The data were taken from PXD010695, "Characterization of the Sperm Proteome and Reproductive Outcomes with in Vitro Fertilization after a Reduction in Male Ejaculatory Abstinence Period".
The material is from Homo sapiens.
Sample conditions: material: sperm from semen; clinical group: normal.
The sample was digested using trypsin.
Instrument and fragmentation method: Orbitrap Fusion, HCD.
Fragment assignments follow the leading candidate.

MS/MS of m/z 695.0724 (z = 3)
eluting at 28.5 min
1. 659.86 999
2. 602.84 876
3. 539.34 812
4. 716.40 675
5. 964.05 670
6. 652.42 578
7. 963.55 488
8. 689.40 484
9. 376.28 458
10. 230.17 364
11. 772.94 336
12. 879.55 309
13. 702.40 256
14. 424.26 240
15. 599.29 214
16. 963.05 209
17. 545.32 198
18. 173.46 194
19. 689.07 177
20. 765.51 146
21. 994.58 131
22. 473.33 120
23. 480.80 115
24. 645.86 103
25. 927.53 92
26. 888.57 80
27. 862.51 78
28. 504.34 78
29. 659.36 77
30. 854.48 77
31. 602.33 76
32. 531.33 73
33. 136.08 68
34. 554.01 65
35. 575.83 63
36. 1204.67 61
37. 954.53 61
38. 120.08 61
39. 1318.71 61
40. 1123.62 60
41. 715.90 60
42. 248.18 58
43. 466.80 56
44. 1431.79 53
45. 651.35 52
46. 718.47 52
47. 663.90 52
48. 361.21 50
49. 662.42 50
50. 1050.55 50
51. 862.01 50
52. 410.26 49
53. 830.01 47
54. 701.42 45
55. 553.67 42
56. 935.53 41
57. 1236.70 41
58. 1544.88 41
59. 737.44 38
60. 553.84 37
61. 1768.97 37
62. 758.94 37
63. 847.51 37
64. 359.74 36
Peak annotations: y(1) +K(+229.16) at 376.28, y(2) +Y at 539.34, y(3) +L at 652.42, y(4) +L at 765.51, y(5) +N at 879.55, y(6) +D at 994.58, y(7) +E at 1123.62, y(8) +L at 1236.70, y(10)^2+ +K(+229.16)E at 862.01, b(1) +(+229.16)-M at 361.21, b(2) +K(+229.16) at 718.47, b(2)^2+ at 359.74, b(3) +E at 847.51, b(3)^2+ at 424.26, b(4)^2+ +L at 480.80, b(5)^2+ +E at 545.32, b(6) +D at 1204.67, b(6)^2+ at 602.84, b(7) +N at 1318.71, b(7)^2+ at 659.86, b(8) +L at 1431.79, b(8)^2+ at 716.40, b(9) +L at 1544.88, b(9)^2+ at 772.94, b(10)^2+ +Y at 854.48, b(7)-NH3^2+ at 651.35, precursor-H2O^3+ at 689.07, precursor-NH3^3+ at 689.40, imm Y at 136.08, whole tag at 230.17, y(10)^2+ M+1 at 862.51
First choice: (+229.16)-MK(+229.16)ELEDNLLYK(+229.16), probability 0.99
Elemental formula: C86[13C]12H162N17[15N]3O26S; Mass error: -2.4 ppm; Bonds covered: 10 of 10; Species: Homo sapiens; Precursor neutral mass: 2082.195 Da; Order not fixed by the main ion series: none